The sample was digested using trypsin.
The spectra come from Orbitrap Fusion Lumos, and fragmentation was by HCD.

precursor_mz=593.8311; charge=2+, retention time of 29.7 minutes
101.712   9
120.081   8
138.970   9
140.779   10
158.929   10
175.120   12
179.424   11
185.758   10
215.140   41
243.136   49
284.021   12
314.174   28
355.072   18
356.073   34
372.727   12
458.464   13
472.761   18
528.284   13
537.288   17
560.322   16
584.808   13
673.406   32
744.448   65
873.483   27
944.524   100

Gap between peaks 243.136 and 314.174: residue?
Observed 71.038, residue mass 71.037, matched to alanine (A).

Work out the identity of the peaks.
y1 +R: 175.120
y4 +EQK: 560.322
y5 +L: 673.406
y6 +A: 744.448
y6 2+: 372.727
y7 +E: 873.483
y8 +A: 944.524
y8 2+: 472.761
y9 2+ +E: 537.288
b2 +LE: 243.136
b3 +A: 314.174
y9-H2O 2+: 528.284
a2: 215.140

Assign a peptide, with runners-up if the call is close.
LEAEALEQKR [almost certain, 99%]